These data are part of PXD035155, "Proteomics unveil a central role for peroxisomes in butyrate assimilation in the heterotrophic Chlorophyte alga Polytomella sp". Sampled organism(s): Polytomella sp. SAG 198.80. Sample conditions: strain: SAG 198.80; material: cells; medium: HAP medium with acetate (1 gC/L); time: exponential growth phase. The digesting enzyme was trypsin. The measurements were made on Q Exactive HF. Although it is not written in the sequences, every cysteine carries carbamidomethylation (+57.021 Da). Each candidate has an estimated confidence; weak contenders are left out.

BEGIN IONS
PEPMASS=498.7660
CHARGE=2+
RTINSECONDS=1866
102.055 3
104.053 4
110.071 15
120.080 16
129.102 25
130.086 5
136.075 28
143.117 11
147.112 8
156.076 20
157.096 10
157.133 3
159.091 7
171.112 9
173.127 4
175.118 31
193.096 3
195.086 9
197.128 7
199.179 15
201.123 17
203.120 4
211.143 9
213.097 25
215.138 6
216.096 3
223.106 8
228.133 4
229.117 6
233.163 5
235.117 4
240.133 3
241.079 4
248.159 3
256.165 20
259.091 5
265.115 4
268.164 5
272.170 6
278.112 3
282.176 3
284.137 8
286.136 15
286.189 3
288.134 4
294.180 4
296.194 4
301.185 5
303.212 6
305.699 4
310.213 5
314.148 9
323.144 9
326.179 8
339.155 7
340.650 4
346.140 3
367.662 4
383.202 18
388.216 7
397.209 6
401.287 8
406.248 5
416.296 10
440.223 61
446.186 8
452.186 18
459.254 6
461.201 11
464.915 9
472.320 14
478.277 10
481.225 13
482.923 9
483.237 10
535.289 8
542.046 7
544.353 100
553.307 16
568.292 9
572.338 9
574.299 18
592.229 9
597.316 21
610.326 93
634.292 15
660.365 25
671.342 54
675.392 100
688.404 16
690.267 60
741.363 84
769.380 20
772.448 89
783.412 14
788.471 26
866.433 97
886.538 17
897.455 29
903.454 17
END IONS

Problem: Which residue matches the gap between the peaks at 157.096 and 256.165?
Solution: The interval measures 99.069 and matches valine (V), residue mass 99.068.

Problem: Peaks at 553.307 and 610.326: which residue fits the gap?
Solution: The spacing of 57.019 matches glycine (G), whose residue mass is 57.021.

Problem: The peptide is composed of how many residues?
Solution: The peptide is 11 residues long.

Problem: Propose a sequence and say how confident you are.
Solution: VGVMGLGGLGH
Chance of being right: 99%
Also possible: none found

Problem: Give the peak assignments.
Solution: 156.08 is y1; 213.10 is y2; 326.18 is y3; 383.20 is y4; 440.22 is y5; 553.31 is y6; 610.33 is y7; 741.36 is y8; 897.46 is y10; 157.10 is b2; 256.17 is b3; 671.34 is b8; 195.09 is y2-H2O; 129.10 is a2; 228.13 is internal GLG; 288.13 is internal GVM; 104.05 is M immonium; 110.07 is H immonium

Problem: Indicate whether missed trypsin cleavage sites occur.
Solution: None.

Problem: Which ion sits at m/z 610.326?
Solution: m/z: 610.326 | Ion: y7 | Description: the last 7 residues (GLGGLGH), charge 1+

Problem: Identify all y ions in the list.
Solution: y1, y2, y3, y4, y5, y6, y7, y8 and y10.

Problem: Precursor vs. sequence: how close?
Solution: The theoretical value, m/z 498.7684, yields a relative error of -4.8 ppm.